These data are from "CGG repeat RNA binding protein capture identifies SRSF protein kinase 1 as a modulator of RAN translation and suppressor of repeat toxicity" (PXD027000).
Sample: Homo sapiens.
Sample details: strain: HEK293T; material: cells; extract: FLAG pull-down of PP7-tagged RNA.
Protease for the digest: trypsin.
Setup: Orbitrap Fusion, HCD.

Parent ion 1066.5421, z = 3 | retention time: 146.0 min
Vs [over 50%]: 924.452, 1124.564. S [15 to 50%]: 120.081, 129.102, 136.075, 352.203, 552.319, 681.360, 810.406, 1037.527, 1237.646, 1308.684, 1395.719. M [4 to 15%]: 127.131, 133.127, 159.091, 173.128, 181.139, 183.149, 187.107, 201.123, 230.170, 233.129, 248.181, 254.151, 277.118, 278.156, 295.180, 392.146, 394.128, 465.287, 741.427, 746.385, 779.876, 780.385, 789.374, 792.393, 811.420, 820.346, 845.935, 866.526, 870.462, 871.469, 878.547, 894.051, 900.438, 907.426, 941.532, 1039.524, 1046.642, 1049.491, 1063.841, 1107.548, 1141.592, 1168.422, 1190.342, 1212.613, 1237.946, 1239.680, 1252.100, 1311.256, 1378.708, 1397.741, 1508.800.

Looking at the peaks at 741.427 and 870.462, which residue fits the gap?
The difference is 129.035, which corresponds to glutamate (E), residue mass 129.043.

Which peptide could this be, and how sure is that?
LK(+4.03)GFGYAEFEDLDSLLSALSLNEESLGNR(+6.02) [99%]

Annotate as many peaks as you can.
120.08 -> immonium F, 136.08 -> immonium Y, 173.13 -> int(SL-CO), 181.14 -> y1, 201.12 -> int(SL), 277.12 -> int(EF), 278.16 -> y2-NH3, 295.18 -> y2, 352.20 -> y3, 392.15 -> int(FED), 465.29 -> y4, 552.32 -> y5, 681.36 -> y6, 741.43 -> b7, 746.39 -> y14-NH3++, 779.88 -> b14-H2O++, 780.39 -> b14-H2O++ 13C, 792.39 -> y7-H2O, 810.41 -> y7, 870.46 -> b8, 871.47 -> b8 13C, 907.43 -> y8-NH3, 924.45 -> y8, 1037.53 -> y9, 1107.55 -> y10-NH3, 1124.56 -> y10, 1237.65 -> y11, 1308.68 -> y12, 1395.72 -> y13, 1508.80 -> y14

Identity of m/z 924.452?
The peak at m/z 924.452 is assigned to y8, which represents the last 8 residues (NEESLGNR), charge 1+.

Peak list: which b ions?
b7 and b8.